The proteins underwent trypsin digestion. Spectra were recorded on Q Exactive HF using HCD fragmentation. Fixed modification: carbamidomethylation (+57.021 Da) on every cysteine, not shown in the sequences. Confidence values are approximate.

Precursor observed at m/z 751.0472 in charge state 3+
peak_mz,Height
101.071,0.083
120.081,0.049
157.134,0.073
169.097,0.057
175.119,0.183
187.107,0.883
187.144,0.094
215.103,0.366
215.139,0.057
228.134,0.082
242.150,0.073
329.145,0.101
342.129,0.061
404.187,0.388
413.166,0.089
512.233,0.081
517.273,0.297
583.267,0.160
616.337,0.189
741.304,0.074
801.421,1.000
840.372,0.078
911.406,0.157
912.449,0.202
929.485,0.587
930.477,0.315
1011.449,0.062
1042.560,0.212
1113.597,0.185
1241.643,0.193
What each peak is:
ion	m/z
y(8)	801.421
a(2)	187.107
y(9)	929.485
y(4)	404.187
b(2)	215.103
y(5)	517.273
y(10)	1042.560
y(9)-NH3	912.449
y(13)	1241.643
y(6)	616.337
y(11)	1113.597
y(1)	175.119
b(9)	911.406
b(3)	329.145
PDEA internal	413.166
Imm-Q	101.071
QV internal	228.134
PDEAV internal	512.233
b(8)	840.372
b(7)	741.304
IQ internal	242.150
PDE internal	342.129
First choice: DVNPDEAVAVGAAIQGQVLGGDR
ID confidence: 99%
Modifications: none | Theoretical neutral mass: 2250.1240 Da | Matched intensity: 87% | Backbone bonds with an ion: 14 of 22 | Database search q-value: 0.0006 | Residues the ladder does not order: D1-V2, P4-A7, G11-A12, G16-Q17, G20-D22